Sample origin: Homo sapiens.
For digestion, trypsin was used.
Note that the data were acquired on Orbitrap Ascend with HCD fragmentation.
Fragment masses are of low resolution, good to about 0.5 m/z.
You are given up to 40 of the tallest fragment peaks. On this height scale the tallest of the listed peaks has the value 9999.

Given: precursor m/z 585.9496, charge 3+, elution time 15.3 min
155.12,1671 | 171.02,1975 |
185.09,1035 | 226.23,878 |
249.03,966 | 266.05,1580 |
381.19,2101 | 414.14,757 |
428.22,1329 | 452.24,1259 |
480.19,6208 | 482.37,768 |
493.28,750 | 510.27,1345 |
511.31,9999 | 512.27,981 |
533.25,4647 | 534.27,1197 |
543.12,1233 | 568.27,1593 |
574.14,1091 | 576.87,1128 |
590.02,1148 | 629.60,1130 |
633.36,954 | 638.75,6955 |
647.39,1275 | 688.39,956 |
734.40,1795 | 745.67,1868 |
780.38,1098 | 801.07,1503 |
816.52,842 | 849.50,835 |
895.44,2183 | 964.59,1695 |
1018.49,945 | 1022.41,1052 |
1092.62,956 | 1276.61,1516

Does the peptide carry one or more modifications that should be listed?
Yes, the peptide carries a heavy SILAC label on K11 and a heavy SILAC label on R15.

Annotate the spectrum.
185.09 [y1], 249.03 [b2-17], 266.05 [b2], 381.19 [b3], 414.14 [y3], 452.24 [a4], 480.19 [b4], 493.28 [y4-18], 511.31 [y4], 512.27 [y4 iso1], 638.75 [y11^2], 647.39 [y5], 688.39 [y12^2], 734.40 [y6], 745.67 [y13^2], 801.07 [y14-18^2], 849.50 [y7], 964.59 [y8], 1022.41 [b9], 1092.62 [y9], 1276.61 [y11]

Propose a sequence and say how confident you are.
1) HQDVPSQDDSK[Label:13C(6)15N(2)]PTQR[Label:13C(6)15N(4)] | 99%

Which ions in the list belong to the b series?
b2, b3, b4 and b9.